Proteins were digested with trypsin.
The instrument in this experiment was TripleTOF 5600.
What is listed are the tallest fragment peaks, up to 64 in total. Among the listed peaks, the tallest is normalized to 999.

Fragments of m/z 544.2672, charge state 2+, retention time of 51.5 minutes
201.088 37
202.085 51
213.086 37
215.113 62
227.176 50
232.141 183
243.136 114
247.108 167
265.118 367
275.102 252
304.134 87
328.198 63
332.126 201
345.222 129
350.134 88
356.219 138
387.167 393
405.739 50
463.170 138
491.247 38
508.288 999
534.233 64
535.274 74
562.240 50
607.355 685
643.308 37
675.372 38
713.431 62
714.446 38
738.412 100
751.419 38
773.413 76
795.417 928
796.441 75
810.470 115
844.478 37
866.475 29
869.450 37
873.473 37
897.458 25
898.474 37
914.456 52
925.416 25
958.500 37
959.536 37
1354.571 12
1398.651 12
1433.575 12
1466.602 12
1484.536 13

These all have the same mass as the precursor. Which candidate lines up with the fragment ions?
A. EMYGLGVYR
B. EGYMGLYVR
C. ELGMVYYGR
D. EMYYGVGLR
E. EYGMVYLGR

E, peptide EYGMVYLGR.

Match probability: 99%
Explained peaks: 508.288 (y4) | 795.417 (y7) | 607.355 (y5) | 265.118 (a2) | 275.102 (b2-H2O) | 332.126 (b3-H2O) | 232.141 (y2) | 463.170 (b4-H2O) | 345.222 (y3) | 350.134 (b3) | 328.198 (y3-NH3) | 215.113 (y2-NH3) | 562.240 (b5-H2O)